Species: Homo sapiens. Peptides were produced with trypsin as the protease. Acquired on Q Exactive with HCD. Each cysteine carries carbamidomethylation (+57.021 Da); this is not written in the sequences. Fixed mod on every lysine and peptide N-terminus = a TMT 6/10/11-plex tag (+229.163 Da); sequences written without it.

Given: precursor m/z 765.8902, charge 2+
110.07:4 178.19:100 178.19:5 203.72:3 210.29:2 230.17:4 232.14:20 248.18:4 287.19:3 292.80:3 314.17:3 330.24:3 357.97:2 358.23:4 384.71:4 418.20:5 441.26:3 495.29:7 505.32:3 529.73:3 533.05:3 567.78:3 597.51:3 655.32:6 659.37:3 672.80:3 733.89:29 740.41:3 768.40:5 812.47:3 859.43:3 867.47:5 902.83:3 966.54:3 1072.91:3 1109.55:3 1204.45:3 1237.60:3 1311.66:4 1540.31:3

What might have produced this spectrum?
GAHCIVVM[Oxidation]ADGR
Confidence: 99%

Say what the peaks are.
733.89 = precursor-CH4SO++; 232.14 = y2; 495.29 = b3; 655.32 = b4; 768.40 = b5; 867.47 = b6; 418.20 = y4; 230.17 = whole tag; 110.07 = imm H; 358.23 = b2; 812.47 = y8-CH4SO; 1109.55 = y10-CH4SO; 966.54 = b7; 740.41 = a5; 287.19 = b1; 330.24 = a2; 859.43 = y8-NH3

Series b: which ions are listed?
b1, b2, b3, b4, b5, b6 and b7.